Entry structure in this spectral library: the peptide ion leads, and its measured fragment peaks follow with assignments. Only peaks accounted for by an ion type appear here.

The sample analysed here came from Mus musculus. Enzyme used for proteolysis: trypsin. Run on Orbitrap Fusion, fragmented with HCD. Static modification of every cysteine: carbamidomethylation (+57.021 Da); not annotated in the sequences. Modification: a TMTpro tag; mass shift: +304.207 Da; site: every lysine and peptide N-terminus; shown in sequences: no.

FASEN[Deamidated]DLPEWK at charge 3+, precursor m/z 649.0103
102.055; 674 <immonium E> | 120.081; 1598 <immonium F> | 159.092; 1317 <immonium W> | 199.108; 2575 <internal PE-28> | 227.103; 3120 <internal PE> | 305.215; 1568 <cleaved tag> | 310.690; 572 <y2-17^2> | 423.246; 631 <y4-18^2>
432.252; 1820 <y4^2> | 451.321; 7582 <y1> | 452.284; 1870 <b1> | 523.321; 1926 <b2> | 582.362; 779 <a3> | 592.342; 603 <b3-18> | 610.355; 883 <b3> | 637.401; 6010 <y2>
739.396; 721 <b4> | 748.433; 831 <y3-18> | 766.445; 1597 <y3> | 854.424; 1682 <b5> | 863.497; 3488 <y4> | 969.451; 9999 <b6> | 1054.536; 520 <a7> | 1082.538; 2084 <b7>
Probability: 0.99

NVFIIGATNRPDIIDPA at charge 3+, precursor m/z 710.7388
120.081; 4238 <immonium F> | 187.108; 9999 <y2> | 302.136; 1509 <y3> | 305.216; 1393 <cleaved tag> | 419.259; 1238 <b1> | 518.328; 3715 <b2> | 665.397; 4541 <b3> | 778.483; 2925 <b4>
801.953; 3552 <b12^2> | 858.495; 809 <b13^2> | 915.036; 984 <b14^2> | 948.585; 750 <b6> | 972.550; 3283 <b15^2>
Probability: 0.90